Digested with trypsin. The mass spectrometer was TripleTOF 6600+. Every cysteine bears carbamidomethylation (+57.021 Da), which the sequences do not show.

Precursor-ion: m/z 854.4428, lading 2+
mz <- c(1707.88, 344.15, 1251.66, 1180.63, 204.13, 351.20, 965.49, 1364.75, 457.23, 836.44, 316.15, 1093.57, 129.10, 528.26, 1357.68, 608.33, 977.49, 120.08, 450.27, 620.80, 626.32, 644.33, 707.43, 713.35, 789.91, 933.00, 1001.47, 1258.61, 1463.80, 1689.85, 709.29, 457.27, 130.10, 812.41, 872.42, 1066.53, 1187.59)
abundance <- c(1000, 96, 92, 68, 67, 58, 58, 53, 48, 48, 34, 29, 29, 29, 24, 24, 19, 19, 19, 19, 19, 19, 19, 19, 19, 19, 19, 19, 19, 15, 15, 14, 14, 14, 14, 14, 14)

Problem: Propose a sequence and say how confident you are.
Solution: (+42.01)-SDVIASKEEVSAVFGK (confident)

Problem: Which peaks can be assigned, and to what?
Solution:
120.08,imm(F)
204.13,y2
316.15,a3
344.15,b3
351.20,y3
450.27,y4
457.23,b4
528.26,b5
608.33,y6
620.80,b12-H2O++
626.32,y12++
789.91,y15++
836.44,y8
872.42,b8
965.49,y9
1001.47,b9
1093.57,y10
1180.63,y11
1187.59,b11
1251.66,y12
1258.61,b12
1357.68,b13
1364.75,y13
1463.80,y14
1707.88,parent

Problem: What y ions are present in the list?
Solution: y2, y3, y4, y6, y8, y9, y10, y11, y12, y13, y14 and y15.